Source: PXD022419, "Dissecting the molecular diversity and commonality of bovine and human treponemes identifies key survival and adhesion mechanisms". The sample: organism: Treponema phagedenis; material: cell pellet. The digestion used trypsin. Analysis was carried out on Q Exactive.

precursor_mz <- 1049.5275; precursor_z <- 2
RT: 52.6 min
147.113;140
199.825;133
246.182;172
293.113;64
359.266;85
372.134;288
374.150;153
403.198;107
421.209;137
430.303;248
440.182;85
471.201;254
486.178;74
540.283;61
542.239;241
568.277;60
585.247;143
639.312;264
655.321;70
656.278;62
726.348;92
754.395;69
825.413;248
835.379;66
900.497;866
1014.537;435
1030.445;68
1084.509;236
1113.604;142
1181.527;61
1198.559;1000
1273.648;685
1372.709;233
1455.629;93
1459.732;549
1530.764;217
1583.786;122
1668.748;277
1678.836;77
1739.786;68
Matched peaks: 147.113 = y1; 246.182 = y2; 359.266 = y3; 430.303 = y4; 900.497 = y8; 1014.537 = y9; 1113.604 = y10; 1273.648 = y11; 1372.709 = y12; 1459.732 = y13; 1530.764 = y14; 421.209 = b3; 568.277 = b4; 639.312 = b5; 726.348 = b6; 825.413 = b7; 1084.509 = b9; 1198.559 = b10; 1455.629 = b12; 1668.748 = b14; 1739.786 = b15; 403.198 = b3-H2O; 1181.527 = b10-NH3; 540.283 = a4; 293.113 = internal YE; 372.134 = internal NPC[Carbamidomethyl]; 374.150 = internal C[Carbamidomethyl]VN; 440.182 = internal YEF; 471.201 = internal C[Carbamidomethyl]VNP; 486.178 = internal NPC[Carbamidomethyl]N; 542.239 = internal PC[Carbamidomethyl]NVA; 655.321 = internal PC[Carbamidomethyl]NVAI
Rank 1: KYEFASVC[Carbamidomethyl]VNPC[Carbamidomethyl]NVAIVK (99%)
Molecular formula: C93H148N24O27S2; Calculated mass: 2097.0387 Da; Error: +0.8 ppm; Intensity explained: 91%; Backbone bonds with an ion: 13 of 17; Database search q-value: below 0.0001; From protein: Deoxyribose-phosphate aldolase (deoC, A0A0B7GYM3); Position in protein: 30-47; Order not shown by the fragments: K1-E3, P11-C12, N13-V14